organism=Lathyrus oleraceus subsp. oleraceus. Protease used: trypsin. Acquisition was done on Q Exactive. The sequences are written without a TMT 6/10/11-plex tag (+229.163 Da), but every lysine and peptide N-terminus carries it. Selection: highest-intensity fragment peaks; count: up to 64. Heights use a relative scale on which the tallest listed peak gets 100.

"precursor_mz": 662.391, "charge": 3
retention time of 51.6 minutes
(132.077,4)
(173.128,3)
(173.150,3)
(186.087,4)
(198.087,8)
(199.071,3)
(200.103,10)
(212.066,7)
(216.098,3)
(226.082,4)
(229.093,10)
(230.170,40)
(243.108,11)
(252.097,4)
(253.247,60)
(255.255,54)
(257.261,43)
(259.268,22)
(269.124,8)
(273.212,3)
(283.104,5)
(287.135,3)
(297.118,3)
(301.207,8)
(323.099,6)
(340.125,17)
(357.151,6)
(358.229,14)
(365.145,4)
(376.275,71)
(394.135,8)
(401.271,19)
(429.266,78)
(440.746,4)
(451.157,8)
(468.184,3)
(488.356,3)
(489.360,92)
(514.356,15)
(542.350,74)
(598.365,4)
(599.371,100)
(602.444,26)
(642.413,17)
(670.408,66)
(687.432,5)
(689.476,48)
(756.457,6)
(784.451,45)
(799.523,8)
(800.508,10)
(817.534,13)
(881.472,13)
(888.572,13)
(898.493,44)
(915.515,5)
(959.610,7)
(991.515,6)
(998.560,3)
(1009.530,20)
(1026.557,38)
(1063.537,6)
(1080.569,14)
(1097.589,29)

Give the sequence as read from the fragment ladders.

The precursor is at m/z 662.391, its charge is 3+, and its neutral mass is 1984.151 Da.

In the y series, reading runs from the C-terminus and begins at water plus a proton (19.018):
y1 376.275: +357.257 = K(+229.16)
y2 489.360: +113.085 = L/I
y3 602.444: +113.084 = L/I
y4 689.476: +87.032 = S
y5 817.534: +128.058 = Q
y6 888.572: +71.038 = A
y7 959.610: +71.038 = A
From the end of the y ladder to the whole peptide (MH+): 1025.55 = a gap that this step does not resolve

Here is the b series, read from the N-terminus and starting from a proton (1.007):
b1 301.207: +300.200 = A with the terminal +229.16
b2 358.229: +57.022 = G
b3 429.266: +71.037 = A
b4 542.350: +113.084 = L/I
b5 599.371: +57.021 = G
b6 670.408: +71.037 = A
b7 784.451: +114.043 = N
b8 898.493: +114.042 = N
b9 1026.557: +128.064 = Q
b10 1097.589: +71.032 = A

The sequence assigned to this spectrum is AGAIGANNQAAQSILK, and its computed mass is 1984.147 Da. Telling L from I takes more than these masses.

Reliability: very strong
Matched peaks: 599.371 b5, 489.360 y2, 429.266 b3, 542.350 b4, 376.275 y1, 670.408 b6, 689.476 y4, 784.451 b7, 898.493 b8, 230.170 tag ion, 1026.557 b9, 1097.589 b10, 602.444 y3, 1009.530 b9-NH3, 401.271 a3, 642.413 a6, 514.356 a4, 1080.569 b10-NH3, 358.229 b2, 817.534 y5, 881.472 b8-NH3, 888.572 y6, 243.108 internal NQ, 800.508 y5-NH3, 200.103 internal QA, 229.093 internal NN, 301.207 b1, 269.124 internal AQS-H2O, 198.087 internal QS-H2O, 799.523 y5-H2O, 959.610 y7, 357.151 internal NNQ, 756.457 a7, 186.087 internal AN, 287.135 internal AQS, 273.212 a1, 216.098 internal QS, 998.560 a9